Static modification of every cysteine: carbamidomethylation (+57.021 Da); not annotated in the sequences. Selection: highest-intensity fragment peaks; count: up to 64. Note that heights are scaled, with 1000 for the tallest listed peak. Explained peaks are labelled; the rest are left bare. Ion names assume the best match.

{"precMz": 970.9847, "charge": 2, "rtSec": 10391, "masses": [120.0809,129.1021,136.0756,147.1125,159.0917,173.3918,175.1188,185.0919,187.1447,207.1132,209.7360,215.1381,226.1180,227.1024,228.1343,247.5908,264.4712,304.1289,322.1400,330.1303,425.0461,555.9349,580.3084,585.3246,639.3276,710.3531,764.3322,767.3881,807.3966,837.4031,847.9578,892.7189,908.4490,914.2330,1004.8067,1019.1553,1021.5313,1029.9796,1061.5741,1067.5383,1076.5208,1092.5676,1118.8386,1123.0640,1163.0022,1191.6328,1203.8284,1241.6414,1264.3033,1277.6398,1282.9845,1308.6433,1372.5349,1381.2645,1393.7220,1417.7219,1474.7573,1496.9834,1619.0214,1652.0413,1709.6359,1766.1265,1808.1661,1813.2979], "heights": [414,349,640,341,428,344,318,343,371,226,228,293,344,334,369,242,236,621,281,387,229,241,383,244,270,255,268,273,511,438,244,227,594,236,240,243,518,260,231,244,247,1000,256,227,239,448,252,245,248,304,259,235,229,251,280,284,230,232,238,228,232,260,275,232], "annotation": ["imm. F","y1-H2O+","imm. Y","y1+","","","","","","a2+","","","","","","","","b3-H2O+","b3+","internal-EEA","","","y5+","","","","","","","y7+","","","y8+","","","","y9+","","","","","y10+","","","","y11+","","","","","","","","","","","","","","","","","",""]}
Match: AYSVEEAVALAQETNFAK (0.90)
Mods: none | Monoisotopic mass: 1939.9527 Da | Observed mass: 1939.955 Da | Order not shown by the fragments: A1-S3, V4-A7, Q12-E13, T14-A17

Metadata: Enzymatic digestion was performed using trypsin. MS2 spectra: HCD, acquired on Orbitrap Fusion.